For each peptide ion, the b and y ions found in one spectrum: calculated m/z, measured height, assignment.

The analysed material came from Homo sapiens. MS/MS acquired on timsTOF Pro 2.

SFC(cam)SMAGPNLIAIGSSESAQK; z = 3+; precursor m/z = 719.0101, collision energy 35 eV
275.171 <38> (y_2)
346.208 <32> (y_3)
433.241 <65> (y_4)
453.730 <47> (y_9++)
649.315 <13> (y_6)
684.248 <95> (b_6)
736.347 <57> (y_7)
793.369 <99> (y_8)
837.430 <13> (y_17++)
906.453 <100> (y_9)
952.365 <14> (b_9)
977.490 <14> (y_10)
1065.449 <66> (b_10)
1090.574 <44> (y_11)
1249.570 <68> (b_12)

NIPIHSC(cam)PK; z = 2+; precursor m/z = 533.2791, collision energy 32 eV
404.196 <53> (y_3)
491.228 <100> (y_4)
628.287 <83> (y_5)
741.371 <26> (y_6)
838.424 <69> (y_7)

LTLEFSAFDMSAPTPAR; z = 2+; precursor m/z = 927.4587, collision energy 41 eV
215.139 <12> (b_2)
343.209 <31> (y_3)
457.266 <38> (b_4)
541.309 <72> (y_5)
604.334 <74> (b_5)
612.346 <58> (y_6)
691.366 <59> (b_6)
699.378 <100> (y_7)
762.403 <13> (b_7)
830.419 <97> (y_8)
945.446 <68> (y_9)
1024.499 <72> (b_9)
1092.514 <39> (y_10)
1155.539 <22> (b_10)
1163.551 <64> (y_11)
1242.571 <28> (b_11)
1250.583 <64> (y_12)
1313.608 <36> (b_12)
1397.652 <14> (y_13)
1526.694 <11> (y_14)
1639.778 <11> (y_15)

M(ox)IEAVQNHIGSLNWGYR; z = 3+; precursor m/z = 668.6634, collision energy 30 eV
261.127 <79> (b_2)
338.182 <24> (y_2)
390.169 <29> (b_3)
395.204 <27> (y_3)
461.206 <44> (b_4)
470.221 <31> (b_8++)
526.763 <44> (b_9++)
533.277 <11> (y_9++)
560.275 <27> (b_5)
581.283 <35> (y_4)
601.807 <21> (y_10++)
658.828 <43> (y_11++)
695.326 <24> (y_5)
712.354 <9> (b_13++)
722.858 <9> (y_12++)
772.392 <21> (y_13++)
802.376 <18> (b_7)
807.910 <100> (y_14++)
808.410 <35> (y_6)
872.432 <48> (y_15++)
895.442 <39> (y_7)
928.974 <54> (y_16++)
952.464 <56> (y_8)
1065.548 <39> (y_9)
1109.541 <20> (b_10)
1316.649 <19> (y_11)

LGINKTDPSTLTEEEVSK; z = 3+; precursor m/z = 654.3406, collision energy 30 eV
284.197 <23> (b_3)
333.213 <37> (y_3)
371.708 <45> (b_7++)
398.240 <24> (b_4)
411.198 <50> (y_7++)
462.256 <51> (y_4)
463.751 <63> (b_9++)
514.275 <41> (b_10++)
526.335 <22> (b_5)
570.817 <52> (b_11++)
591.298 <100> (y_5)
610.306 <48> (y_11++)
621.340 <71> (b_12++)
627.382 <32> (b_6)
720.341 <17> (y_6)
742.409 <33> (b_7)
821.389 <88> (y_7)
839.413 <15> (y_15++)
839.462 <22> (b_8)
924.465 <33> (y_17++)
926.494 <9> (b_9)
934.473 <27> (y_8)
1027.542 <41> (b_10)
1035.521 <35> (y_9)
1140.626 <10> (b_11)
1219.605 <20> (y_11)

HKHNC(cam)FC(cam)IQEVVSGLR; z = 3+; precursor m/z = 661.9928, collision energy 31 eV
339.150 <17> (b_5++)
412.685 <7> (b_6++)
432.257 <62> (y_4)
492.700 <100> (b_7++)
517.263 <76> (b_4)
531.325 <18> (y_5)
549.242 <63> (b_8++)
613.271 <79> (b_9++)
630.393 <72> (y_6)
677.294 <17> (b_5)
677.793 <42> (b_10++)
727.327 <15> (b_11++)
734.358 <21> (y_12++)
759.436 <49> (y_7)
776.861 <16> (b_12++)
820.377 <31> (b_13++)
824.362 <32> (b_6)
859.909 <17> (y_14++)
887.495 <52> (y_8)
984.393 <33> (b_7)
1000.579 <8> (y_9)
1097.477 <8> (b_8)
1160.609 <23> (y_10)

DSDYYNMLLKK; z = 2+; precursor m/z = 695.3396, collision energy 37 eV
203.066 <40> (b_2)
275.208 <29> (y_2)
318.093 <45> (b_3)
388.292 <33> (y_3)
481.157 <36> (b_4)
501.376 <46> (y_4)
632.416 <14> (y_5)
644.220 <20> (b_5)
746.459 <100> (y_6)
758.263 <31> (b_6)
889.303 <19> (b_7)
909.523 <50> (y_7)
1002.387 <13> (b_8)
1072.586 <25> (y_8)
1115.471 <6> (b_9)
1187.613 <45> (y_9)

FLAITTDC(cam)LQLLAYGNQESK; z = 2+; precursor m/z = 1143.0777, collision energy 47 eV
261.160 <21> (b_2)
332.197 <26> (b_3)
363.187 <22> (y_3)
445.281 <22> (b_4)
491.246 <4> (y_4)
546.329 <18> (b_5)
605.289 <18> (y_5)
647.376 <4> (b_6)
662.310 <100> (y_6)
762.403 <17> (b_7)
825.374 <30> (y_7)
896.411 <32> (y_8)
922.434 <20> (b_8)
1009.495 <34> (y_9)
1035.518 <33> (b_9)
1122.579 <19> (y_10)
1163.577 <15> (b_10)
1250.638 <27> (y_11)
1276.661 <19> (b_11)
1389.745 <4> (b_12)
1460.782 <4> (b_13)
1523.752 <17> (y_13)
1638.779 <8> (y_14)

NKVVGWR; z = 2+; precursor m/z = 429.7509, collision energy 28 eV
243.145 <26> (b_2)
342.214 <37> (b_3)
361.198 <61> (y_2)
418.220 <10> (y_3)
441.282 <30> (b_4)
517.288 <84> (y_4)
616.357 <100> (y_5)
744.452 <11> (y_6)

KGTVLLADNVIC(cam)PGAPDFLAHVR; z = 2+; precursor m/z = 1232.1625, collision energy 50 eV
612.408 <100> (b_6)
798.472 <50> (b_8)
1124.667 <50> (b_11)
1179.627 <68> (y_11)
1284.698 <86> (b_12)
1452.742 <44> (y_13)
1509.809 <24> (b_15)

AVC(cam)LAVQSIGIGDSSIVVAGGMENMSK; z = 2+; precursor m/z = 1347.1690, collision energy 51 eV
444.228 <25> (b_4)
479.228 <15> (y_4)
515.265 <59> (b_5)
614.333 <35> (b_6)
742.392 <100> (b_7)
796.333 <66> (y_7)
829.424 <60> (b_8)
853.354 <14> (y_8)
924.391 <48> (y_9)
942.508 <30> (b_9)
999.529 <50> (b_10)
1023.460 <41> (y_10)
1112.613 <35> (b_11)
1169.635 <30> (b_12)
1235.612 <34> (y_12)
1371.694 <12> (b_14)
1581.725 <14> (y_16)

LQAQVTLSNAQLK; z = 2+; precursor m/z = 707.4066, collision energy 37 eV
313.187 <59> (b_3)
441.246 <16> (b_4)
573.336 <46> (y_5)
773.452 <31> (y_7)
874.499 <66> (y_8)
973.568 <100> (y_9)
1172.663 <53> (y_11)